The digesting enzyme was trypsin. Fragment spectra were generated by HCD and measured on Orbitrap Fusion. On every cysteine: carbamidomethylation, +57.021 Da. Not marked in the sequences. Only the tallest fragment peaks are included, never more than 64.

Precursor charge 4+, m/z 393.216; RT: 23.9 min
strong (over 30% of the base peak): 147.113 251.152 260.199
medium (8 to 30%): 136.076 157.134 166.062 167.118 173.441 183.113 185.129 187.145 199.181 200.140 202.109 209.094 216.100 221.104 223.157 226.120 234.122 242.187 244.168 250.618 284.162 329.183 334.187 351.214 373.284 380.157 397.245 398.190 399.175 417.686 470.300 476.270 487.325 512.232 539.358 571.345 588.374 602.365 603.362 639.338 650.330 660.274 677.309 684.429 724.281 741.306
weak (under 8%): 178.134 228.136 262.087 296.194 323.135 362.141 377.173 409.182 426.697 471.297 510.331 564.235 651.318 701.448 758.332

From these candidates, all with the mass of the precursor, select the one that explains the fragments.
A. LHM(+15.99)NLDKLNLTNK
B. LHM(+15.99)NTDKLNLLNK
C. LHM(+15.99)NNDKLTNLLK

The answer is C. Matched ions (b and y): 4 for A, 6 for B and 12 for C.

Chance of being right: 0.99
Fragment matches: 147.113 (y1), 187.145 (y3++), 200.140 (int(NL-CO)), 216.100 (int(TN)), 223.157 (a2), 228.136 (int(NL)), 242.187 (y2-H2O), 244.168 (y4++), 251.152 (b2), 260.199 (y2), 262.087 (int(M(+15.99)N)), 329.183 (int(LTN)), 334.187 (b3-CH4SO), 373.284 (y3), 398.190 (b3), 426.697 (b7-NH3++), 470.300 (y4-NH3), 487.325 (y4), 512.232 (b4), 571.345 (y5-NH3), 588.374 (y5), 677.309 (b6-CH4SO), 684.429 (y6-NH3), 701.448 (y6), 724.281 (b6-NH3), 741.306 (b6)